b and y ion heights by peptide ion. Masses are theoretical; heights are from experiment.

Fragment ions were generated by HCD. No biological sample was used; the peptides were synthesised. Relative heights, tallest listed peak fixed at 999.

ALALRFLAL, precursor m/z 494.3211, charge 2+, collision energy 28
[132.1019 160] (y1)
[185.1284 280] (b2)
[203.1390 200] (y2)
[256.1656 70] (b3)
[393.2552 20] (b7^2+)
[402.2605 10] (y7^2+)
[428.7738 10] (b8^2+)
[458.8026 10] (y8^2+)
[525.3508 40] (b5)
[619.3926 90] (y5)
[672.4191 140] (b6)
[732.4767 210] (y6)
[785.5032 290] (b7)
[803.5138 999] (y7)
[856.5403 220] (b8)
[916.5978 20] (y8)

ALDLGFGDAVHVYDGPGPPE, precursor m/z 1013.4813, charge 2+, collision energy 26
[148.0604 30] (y1)
[185.1284 40] (b2)
[245.1132 170] (y2)
[300.1554 330] (b3)
[342.1660 999] (y3)
[399.1874 60] (y4)
[413.2395 50] (b4)
[470.2609 90] (b5)
[496.2402 290] (y5)
[553.2617 300] (y6)
[617.3293 100] (b6)
[668.2886 120] (y7)
[789.3777 50] (b8)
[807.3652 60] (y16^2+)
[831.3519 70] (y8)
[842.9019 130] (b17^2+)
[860.4149 50] (b9)
[863.9072 60] (y17^2+)
[891.4283 90] (b18^2+)
[930.4203 40] (y9)
[959.4833 879] (b10)
[1067.4792 80] (y10)
[1096.5422 60] (b11)
[1166.5476 70] (y11)
[1195.6106 120] (b12)
[1237.5848 70] (y12)
[1352.6117 40] (y13)
[1358.6740 100] (b13)
[1409.6332 210] (y14)
[1473.7009 140] (b14)
[1530.7223 130] (b15)
[1556.7015 70] (y15)
[1613.7230 130] (y16)
[1684.7965 240] (b17)

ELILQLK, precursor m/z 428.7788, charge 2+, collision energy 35
[147.1128 200] (y1)
[243.1339 120] (b2)
[260.1969 519] (y2)
[307.7154 30] (y5^2+)
[388.2554 270] (y3)
[501.3395 999] (y4)
[614.4236 460] (y5)
[727.5076 20] (y6)

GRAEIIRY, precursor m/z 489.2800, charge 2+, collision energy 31
[182.0812 230] (y1)
[214.1299 220] (b2)
[338.1823 140] (y2)
[398.7430 559] (b7^2+)
[414.2096 440] (b4)
[451.2664 230] (y3)
[460.7693 80] (y7^2+)
[527.2936 809] (b5)
[564.3504 470] (y4)
[640.3777 559] (b6)
[693.3930 270] (y5)
[764.4301 999] (y6)

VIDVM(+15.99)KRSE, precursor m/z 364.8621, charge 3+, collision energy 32
[148.0604 63] (y1)
[213.1598 79] (b2)
[235.0925 111] (y2)
[260.1479 32] (y4^2+)
[328.1867 95] (b3)
[333.6656 396] (y5^2+)
[351.6964 206] (b6^2+)
[383.1998 539] (y6^2+)
[391.1936 380] (y3)
[440.7133 999] (y7^2+)
[497.2553 444] (y8^2+)
[519.2885 872] (y4)
[666.3239 793] (y5)
[702.3855 159] (b6)
[765.3923 317] (y6)
[880.4193 555] (y7)

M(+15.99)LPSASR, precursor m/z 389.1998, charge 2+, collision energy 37
[175.1190 450] (y1)
[259.1401 80] (y5^2+)
[261.1267 10] (b2)
[262.1510 30] (y2)
[333.1881 70] (y3)
[420.2201 270] (y4)
[517.2729 999] (y5)
[630.3569 40] (y6)

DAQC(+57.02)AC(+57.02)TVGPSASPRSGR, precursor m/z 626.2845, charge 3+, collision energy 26
[187.0713 110] (b2)
[315.1299 120] (b3)
[330.1828 30] (y6^2+)
[457.7438 120] (y9^2+)
[475.1606 90] (b4)
[486.2545 669] (y10^2+)
[535.7887 230] (y11^2+)
[546.1977 60] (b5)
[586.3126 370] (y12^2+)
[666.3279 799] (y13^2+)
[701.8464 779] (y14^2+)
[706.2283 20] (b6)
[781.8618 999] (y15^2+)
[807.2760 10] (b7)
[845.8911 110] (y16^2+)
[906.3444 10] (b8)

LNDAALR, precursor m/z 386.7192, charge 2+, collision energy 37
[175.1190 999] (y1)
[228.1343 70] (b2)
[288.2030 200] (y2)
[343.1612 30] (b3)
[359.2401 320] (y3)
[430.2773 649] (y4)
[545.3042 340] (y5)
[659.3471 320] (y6)

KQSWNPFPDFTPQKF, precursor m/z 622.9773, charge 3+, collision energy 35
[166.0863 100] (y1)
[257.1608 40] (b2)
[260.1499 20] (y4^2+)
[265.6397 20] (b4^2+)
[294.1812 220] (y2)
[322.6612 200] (b5^2+)
[344.1928 30] (b3)
[371.1876 80] (b6^2+)
[490.2478 90] (y8^2+)
[519.2925 500] (y4)
[530.2722 40] (b4)
[620.3402 60] (y5)
[644.3151 999] (b5)
[741.3679 20] (b6)
[767.4086 60] (y6)
[882.4356 40] (y7)
[888.4363 50] (b7)
[979.4883 360] (y8)

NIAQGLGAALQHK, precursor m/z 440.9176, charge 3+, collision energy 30
[147.1128 500] (y1)
[228.1343 559] (b2)
[284.1717 460] (y2)
[298.6794 190] (y5^2+)
[299.1714 240] (b3)
[362.7086 170] (y7^2+)
[412.2303 160] (y3)
[419.2507 50] (y8^2+)
[447.7614 250] (y9^2+)
[525.3143 360] (y4)
[547.3093 340] (y11^2+)
[596.3515 500] (y5)
[603.8513 230] (y12^2+)
[667.3886 280] (y6)
[724.4100 949] (y7)
[725.3940 420] (b8)
[837.4941 150] (y8)
[894.5156 999] (y9)